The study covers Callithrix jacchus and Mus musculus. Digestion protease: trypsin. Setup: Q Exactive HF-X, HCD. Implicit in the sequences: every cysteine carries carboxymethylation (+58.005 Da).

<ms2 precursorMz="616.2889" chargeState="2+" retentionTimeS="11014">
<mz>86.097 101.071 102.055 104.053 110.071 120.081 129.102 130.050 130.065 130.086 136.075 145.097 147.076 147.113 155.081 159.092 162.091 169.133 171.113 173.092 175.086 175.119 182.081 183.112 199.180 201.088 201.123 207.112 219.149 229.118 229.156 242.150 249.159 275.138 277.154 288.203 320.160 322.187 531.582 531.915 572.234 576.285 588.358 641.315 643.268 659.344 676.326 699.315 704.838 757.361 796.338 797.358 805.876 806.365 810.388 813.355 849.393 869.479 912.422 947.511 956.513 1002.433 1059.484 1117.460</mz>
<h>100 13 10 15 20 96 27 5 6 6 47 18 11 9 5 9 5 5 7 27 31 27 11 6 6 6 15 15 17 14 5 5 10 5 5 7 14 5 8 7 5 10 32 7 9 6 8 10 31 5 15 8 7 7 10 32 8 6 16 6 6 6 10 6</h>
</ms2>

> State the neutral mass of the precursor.
1230.563 Da, from (m/z − 1.00728) × 2.

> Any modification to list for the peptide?
No.

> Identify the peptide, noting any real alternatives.
1. TAFVNSCYIR (high, 90%)

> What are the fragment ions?
- 86.097: imm L/I
- 120.081: imm F
- 136.075: imm Y
- 813.355: y6
- 175.119: y1
- 173.092: b2
- 145.097: a2
- 912.422: y7
- 320.160: b3
- 249.159: internal-YI-CO
- 1059.484: y8
- 699.315: y5
- 288.203: y2
- 277.154: internal-YI
- 155.081: b2-H2O

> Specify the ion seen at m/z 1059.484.
The m/z 1059.484 peak is y8, meaning the last 8 residues (FVNSCYIR), charge 1+.